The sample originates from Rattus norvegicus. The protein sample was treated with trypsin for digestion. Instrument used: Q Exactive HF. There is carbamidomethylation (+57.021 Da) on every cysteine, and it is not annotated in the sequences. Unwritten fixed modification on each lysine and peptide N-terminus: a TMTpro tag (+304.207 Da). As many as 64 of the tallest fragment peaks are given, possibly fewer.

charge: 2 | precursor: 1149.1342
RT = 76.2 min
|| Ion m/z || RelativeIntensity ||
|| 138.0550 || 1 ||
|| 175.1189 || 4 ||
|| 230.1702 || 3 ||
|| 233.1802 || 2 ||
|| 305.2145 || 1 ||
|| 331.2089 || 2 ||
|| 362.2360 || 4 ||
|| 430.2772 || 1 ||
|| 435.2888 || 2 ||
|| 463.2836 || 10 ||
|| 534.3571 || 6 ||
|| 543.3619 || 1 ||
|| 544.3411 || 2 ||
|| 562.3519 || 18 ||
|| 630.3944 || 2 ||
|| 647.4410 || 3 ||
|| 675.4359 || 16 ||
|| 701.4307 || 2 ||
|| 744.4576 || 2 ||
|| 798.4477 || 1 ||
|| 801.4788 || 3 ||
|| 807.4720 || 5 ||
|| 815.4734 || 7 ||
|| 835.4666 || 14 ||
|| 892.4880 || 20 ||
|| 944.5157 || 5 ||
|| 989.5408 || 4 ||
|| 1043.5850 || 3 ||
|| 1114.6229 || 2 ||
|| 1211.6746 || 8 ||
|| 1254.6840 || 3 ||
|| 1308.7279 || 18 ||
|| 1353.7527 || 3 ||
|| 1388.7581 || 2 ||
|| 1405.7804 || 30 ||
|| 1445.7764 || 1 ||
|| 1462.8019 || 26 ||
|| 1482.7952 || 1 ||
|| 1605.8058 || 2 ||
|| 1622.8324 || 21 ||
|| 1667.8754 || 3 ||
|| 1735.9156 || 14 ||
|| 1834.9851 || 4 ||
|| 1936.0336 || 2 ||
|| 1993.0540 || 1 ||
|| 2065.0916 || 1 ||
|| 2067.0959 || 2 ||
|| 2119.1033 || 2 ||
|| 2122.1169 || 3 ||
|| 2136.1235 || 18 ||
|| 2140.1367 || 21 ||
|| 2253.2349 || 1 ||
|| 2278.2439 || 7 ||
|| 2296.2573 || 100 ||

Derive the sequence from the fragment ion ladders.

The precursor at m/z 1149.1342 with charge 2+ has a neutral mass of 2296.254 Da.

In the y series, reading runs from the C-terminus and begins at water plus a proton (19.018):
y1 175.1189: +156.1011 = R
y ion 331.2089: +156.0900 = a gap that fits R, or G + V (order open)
y ion 430.2772: +99.0683 = V
y ion 543.3619: +113.0847 = L/I
y ion 630.3944: +87.0325 = S
y ion 701.4307: +71.0363 = A
y ion 815.4734: +114.0427 = N
y ion 944.5157: +129.0423 = E
y ion 1043.5850: +99.0693 = V
y ion 1114.6229: +71.0379 = A
y ion 1211.6746: +97.0517 = P
y ion 1308.7279: +97.0533 = P
y ion 1405.7804: +97.0525 = P
y ion 1462.8019: +57.0215 = G
y ion 1622.8324: +160.0305 = C(+57.02)
y ion 1735.9156: +113.0832 = L/I
y ion 1834.9851: +99.0695 = V
y ion 1936.0336: +101.0485 = T
Gap between the last y ion and the whole peptide (MH+): 361.23 = G with the terminal +304.21

Series: b; read from: N-terminus; start: a proton (1.007):
b1 362.2360: +361.2287 = G with the terminal +304.21
b2 463.2836: +101.0476 = T
b3 562.3519: +99.0683 = V
b4 675.4359: +113.0840 = L/I
b5 835.4666: +160.0307 = C(+57.02)
b6 892.4880: +57.0214 = G
b7 989.5408: +97.0528 = P
b ion 1254.6840: +265.1432 = a gap that this step does not resolve
b ion 1353.7527: +99.0687 = V
b ion 1482.7952: +129.0425 = E
b ion 1667.8754: +185.0802 = a gap that fits A + N, or G + Q (order open)

Putting the steps together: GTVLCGPPPAVENASLV[gap 156.0900]R. This is not a full sequence. L stands for leucine or isoleucine, which have the same mass.

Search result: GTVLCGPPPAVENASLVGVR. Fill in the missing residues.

Gap 156.0900 -> GV (156.090)
The peptide's calculated mass is 2296.253 Da.

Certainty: very high
Labelled peaks: 1405.7804 is y14; 1462.8019 is y15; 1622.8324 is y16; 892.4880 is b6; 1308.7279 is y13; 562.3519 is b3; 675.4359 is b4; 835.4666 is b5; 1735.9156 is y17; 463.2836 is b2; 1211.6746 is y12; 815.4734 is y8; 534.3571 is a3; 807.4720 is a5; 944.5157 is y9; 175.1189 is y1; 989.5408 is b7; 1834.9851 is y18; 362.2360 is b1; 1043.5850 is y10; 647.4410 is a4; 1254.6840 is b10; 1353.7527 is b11; 1667.8754 is b14; 331.2089 is y3; 1936.0336 is y19; 630.3944 is y6; 544.3411 is b3-H2O; 1388.7581 is y14-NH3; 701.4307 is y7; 435.2888 is a2; 1114.6229 is y11; 1605.8058 is y16-NH3; 305.2145 is intact tag; 1445.7764 is y15-NH3; 430.2772 is y4; 1482.7952 is b12; 798.4477 is y8-NH3; 543.3619 is y5